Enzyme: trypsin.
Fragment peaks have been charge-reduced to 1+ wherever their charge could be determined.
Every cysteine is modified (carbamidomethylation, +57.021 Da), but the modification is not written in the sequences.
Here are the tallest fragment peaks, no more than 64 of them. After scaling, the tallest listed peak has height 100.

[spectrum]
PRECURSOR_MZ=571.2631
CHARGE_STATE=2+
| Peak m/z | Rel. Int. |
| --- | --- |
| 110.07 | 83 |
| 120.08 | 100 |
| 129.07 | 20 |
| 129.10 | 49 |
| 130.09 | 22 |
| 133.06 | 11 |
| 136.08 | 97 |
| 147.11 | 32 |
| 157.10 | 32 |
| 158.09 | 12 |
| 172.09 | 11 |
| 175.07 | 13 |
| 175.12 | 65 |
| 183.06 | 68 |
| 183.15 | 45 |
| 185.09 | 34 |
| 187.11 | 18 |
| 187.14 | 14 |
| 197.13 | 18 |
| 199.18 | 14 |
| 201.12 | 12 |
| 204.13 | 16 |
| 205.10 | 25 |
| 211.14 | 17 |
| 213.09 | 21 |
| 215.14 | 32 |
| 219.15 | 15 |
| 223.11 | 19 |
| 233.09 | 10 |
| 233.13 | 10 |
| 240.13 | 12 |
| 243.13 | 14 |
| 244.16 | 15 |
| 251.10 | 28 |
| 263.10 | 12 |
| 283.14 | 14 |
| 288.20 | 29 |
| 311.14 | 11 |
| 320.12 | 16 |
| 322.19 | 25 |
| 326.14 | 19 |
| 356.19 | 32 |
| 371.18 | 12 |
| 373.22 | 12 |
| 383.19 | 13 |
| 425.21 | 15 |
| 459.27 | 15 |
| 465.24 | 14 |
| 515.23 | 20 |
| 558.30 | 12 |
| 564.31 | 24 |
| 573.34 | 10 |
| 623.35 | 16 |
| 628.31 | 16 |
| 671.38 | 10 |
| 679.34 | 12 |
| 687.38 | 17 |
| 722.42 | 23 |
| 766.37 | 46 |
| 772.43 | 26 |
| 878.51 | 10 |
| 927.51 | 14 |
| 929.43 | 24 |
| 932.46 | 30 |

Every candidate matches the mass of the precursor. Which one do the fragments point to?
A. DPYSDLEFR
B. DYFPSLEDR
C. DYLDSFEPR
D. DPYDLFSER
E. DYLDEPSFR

The answer is A, DPYSDLEFR. The counts of b and y ions that match are 7 for A, 1 for B, 1 for C, 4 for D and 2 for E.

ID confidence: high
Peaks accounted for: 120.08: imm F; 136.08: imm Y; 175.12: y1; 766.37: y6; 185.09: a2; 322.19: y2; 929.43: y7; 564.31: y4; 213.09: b2; 679.34: y5; 158.09: y1-NH3